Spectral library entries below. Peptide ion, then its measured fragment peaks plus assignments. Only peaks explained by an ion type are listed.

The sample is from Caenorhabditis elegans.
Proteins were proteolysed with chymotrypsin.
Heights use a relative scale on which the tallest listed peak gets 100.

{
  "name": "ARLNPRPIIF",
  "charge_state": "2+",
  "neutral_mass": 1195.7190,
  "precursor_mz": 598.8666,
  "ions": [[120.081, 14, "F immonium"], [166.086, 21, "y1"], [183.149, 32, "internal PI-28"], [211.119, 58, "b2-17"], [211.144, 23, "internal PI"], [228.145, 18, "b2"], [279.170, 19, "y2"], [324.203, 8, "b3-17"], [455.272, 45, "b4"], [489.306, 9, "y4"], [554.834, 15, "y9-17^2"], [691.400, 100, "b6-17"], [708.425, 35, "b6"], [742.461, 57, "y6"], [788.452, 39, "b7-17"], [856.505, 34, "y7"], [890.568, 31, "a8"], [901.536, 77, "b8-17"], [918.563, 25, "b8"], [969.587, 73, "y8"], [1003.652, 62, "a9"], [1014.621, 12, "b9-17"], [1031.647, 30, "b9"], [1125.692, 9, "y9"]]
}
How sure: 0.99

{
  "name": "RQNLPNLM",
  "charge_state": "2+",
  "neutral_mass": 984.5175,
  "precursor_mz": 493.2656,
  "ions": [[104.053, 5, "M immonium"], [150.058, 18, "y1"], [263.142, 8, "y2"], [399.210, 31, "b3"], [457.212, 7, "y4-17"], [484.299, 48, "a4"], [512.294, 61, "b4"], [695.396, 27, "a6"], [706.365, 9, "b6-17"], [723.391, 100, "b6"], [808.479, 27, "a7"], [836.476, 8, "b7"]]
}
How sure: 0.99

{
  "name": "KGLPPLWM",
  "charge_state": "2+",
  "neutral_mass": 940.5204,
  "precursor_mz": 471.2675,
  "ions": [[104.053, 10, "M immonium"], [150.058, 26, "y1"], [159.092, 100, "W immonium"], [183.149, 5, "internal LP-28"], [211.145, 7, "internal LP"], [299.208, 8, "b3"], [308.198, 21, "internal LPP"], [336.138, 9, "y2"], [396.261, 18, "b4"], [465.319, 3, "a5"], [493.316, 11, "b5"], [494.278, 7, "internal PPLW"], [578.404, 42, "a6"], [588.387, 6, "b6-18"], [606.400, 45, "b6"], [643.331, 6, "y5"], [764.484, 11, "a7"], [792.482, 7, "b7"]]
}
How sure: 0.99

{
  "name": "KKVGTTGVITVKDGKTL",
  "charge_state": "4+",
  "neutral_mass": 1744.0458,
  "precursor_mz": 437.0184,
  "ions": [[157.097, 21, "internal VG"], [159.077, 16, "internal GT"], [215.139, 40, "y2-18"], [228.171, 15, "internal KV"], [233.150, 43, "y2"], [258.145, 23, "y5-18^2"], [301.151, 23, "internal KDG"], [402.200, 23, "internal DGKT"], [418.267, 15, "y4"], [429.247, 57, "internal KDGK"], [444.246, 18, "internal TVKD"], [533.295, 38, "y5"], [557.331, 16, "y11-17^2"], [643.379, 21, "y6-18"], [661.390, 96, "y6"], [672.406, 20, "b7"], [742.448, 27, "y7-18"], [754.449, 23, "b8-17"], [760.458, 36, "y7"], [771.474, 40, "b8"], [843.496, 35, "y8-18"], [861.506, 100, "y8"], [974.591, 47, "y9"]]
}
How sure: 0.99

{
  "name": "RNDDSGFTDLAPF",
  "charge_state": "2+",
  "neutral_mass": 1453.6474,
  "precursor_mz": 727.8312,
  "ions": [[141.102, 2, "internal AP-28"], [166.086, 1, "y1"], [169.097, 3, "internal AP"], [201.123, 2, "internal DL-28"], [217.082, 3, "internal TD"], [229.118, 1, "internal DL"], [263.139, 100, "y2"], [334.177, 4, "y3"], [369.152, 2, "b3-17"], [386.178, 8, "b3"], [447.192, 2, "b8^2"], [484.179, 3, "b4-17"], [501.206, 18, "b4"], [645.260, 11, "b6"], [764.331, 3, "a7"], [792.326, 9, "b7"], [875.364, 3, "b8-18"], [893.372, 2, "b8"], [990.389, 5, "b9-18"], [991.382, 10, "b9-17"], [1008.403, 72, "b9"], [1104.468, 2, "b10-17"], [1121.489, 16, "b10"], [1164.529, 42, "a11"], [1175.508, 3, "b11-17"], [1192.523, 27, "b11"]]
}
How sure: 0.99

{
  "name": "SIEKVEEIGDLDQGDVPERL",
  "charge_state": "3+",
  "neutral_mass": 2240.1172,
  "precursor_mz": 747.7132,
  "ions": [[173.128, 49, "a2"], [197.128, 13, "internal VP"], [201.124, 31, "b2"], [216.098, 12, "internal DQ-28"], [229.119, 29, "internal VE"], [244.093, 12, "internal DQ"], [384.203, 13, "y7-18^2"], [448.237, 11, "y8-18^2"], [497.273, 15, "y4-17"], [514.299, 100, "y4"], [557.331, 15, "b5"], [613.368, 69, "y5"], [728.389, 21, "y6"], [785.417, 59, "y7"], [815.415, 18, "b7"], [896.451, 22, "y8-17"], [913.476, 22, "y8"], [928.495, 14, "b8"], [1028.504, 28, "y9"], [1100.549, 32, "b10"]]
}
How sure: 0.99